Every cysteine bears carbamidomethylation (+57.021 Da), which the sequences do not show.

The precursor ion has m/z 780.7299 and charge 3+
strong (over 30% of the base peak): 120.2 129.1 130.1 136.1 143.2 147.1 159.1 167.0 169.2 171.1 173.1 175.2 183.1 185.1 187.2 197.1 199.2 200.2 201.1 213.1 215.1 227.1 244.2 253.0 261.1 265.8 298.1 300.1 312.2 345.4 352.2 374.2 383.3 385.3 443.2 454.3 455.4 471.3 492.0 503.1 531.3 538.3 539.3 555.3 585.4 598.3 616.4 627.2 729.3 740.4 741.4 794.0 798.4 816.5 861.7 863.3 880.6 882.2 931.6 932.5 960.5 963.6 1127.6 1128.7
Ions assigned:
  538.3 b5
  159.1 a2
  374.2 y4
  1127.6 y11
  740.4 b7
  261.1 y3
  931.6 y9
  503.1 y5
  729.3 y7
  816.5 y8
  187.2 b2
  1128.7 y11 isotope
  616.4 y6
  147.1 y1
  539.3 b5 isotope
  741.4 b7 isotope
Peptide candidates:
1. SVVHDMAGTTVDPVDSLIELGGK (near certain)
PTMs: none; Elemental formula: C100H166N26O36S; Calculated monoisotopic mass: 2339.1679 Da; Share of listed intensity explained: 26%; Cleavages seen: 12 of 22; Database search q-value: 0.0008; Species: Mycolicibacterium smegmatis; Order not shown by the fragments: S1-V2, V3-D5, M6-A7, G8-D12, P13-V14

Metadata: This sample is of Mycolicibacterium smegmatis origin. Experimental condition: material: whole cells; medium: Middlebrook 7H9; time: mid-exponential phase (OD600 0.8); genotype: wild type. The proteins underwent trypsin digestion. The instrument was Orbitrap Fusion. Fragment tolerance: 0.5 m/z.